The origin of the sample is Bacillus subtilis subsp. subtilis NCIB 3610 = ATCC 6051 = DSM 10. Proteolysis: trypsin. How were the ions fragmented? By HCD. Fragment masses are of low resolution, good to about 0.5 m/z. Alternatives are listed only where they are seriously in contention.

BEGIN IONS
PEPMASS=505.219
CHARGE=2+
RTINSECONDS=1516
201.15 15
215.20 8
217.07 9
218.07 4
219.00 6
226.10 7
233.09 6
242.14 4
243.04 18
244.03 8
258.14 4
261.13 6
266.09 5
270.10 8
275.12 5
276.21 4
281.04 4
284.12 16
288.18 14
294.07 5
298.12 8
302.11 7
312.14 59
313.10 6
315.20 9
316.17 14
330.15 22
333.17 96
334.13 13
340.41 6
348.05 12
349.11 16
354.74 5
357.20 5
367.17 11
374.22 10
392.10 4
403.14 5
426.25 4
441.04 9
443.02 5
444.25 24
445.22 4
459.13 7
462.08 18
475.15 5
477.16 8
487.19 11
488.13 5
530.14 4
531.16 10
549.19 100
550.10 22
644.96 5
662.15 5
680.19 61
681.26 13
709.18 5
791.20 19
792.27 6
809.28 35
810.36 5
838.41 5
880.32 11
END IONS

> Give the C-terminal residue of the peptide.
Lysine, written K.

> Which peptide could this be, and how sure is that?
EAEMSEWK (confidence 99%)

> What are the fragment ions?
b(2)+ = 201.15, y(4)++ = 275.12, a(3)+ = 302.11, b(3)-H2O+ = 312.14, y(2)-H2O+ = 315.20, y(2)-NH3+ = 316.17, b(3)+ = 330.15, y(2)+ = 333.17, b(4)-H2O+ = 443.02, y(3)-H2O+ = 444.25, y(3)+ = 462.08, b(5)-H2O+ = 530.14, y(4)+ = 549.19, y(4)+ isotope = 550.10, y(5)-H2O+ = 662.15, y(5)+ = 680.19, y(5)+ isotope = 681.26, y(6)+ = 809.28, y(6)+ isotope = 810.36, y(7)+ = 880.32

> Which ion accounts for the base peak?
m/z 549.19 is identified as y(4)+, representing the last 4 residues (SEWK), charge 1+.

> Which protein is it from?
CTP synthase (pyrG, P13242), residues 271 to 278.

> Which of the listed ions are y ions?
y2, y3, y4, y5, y6 and y7.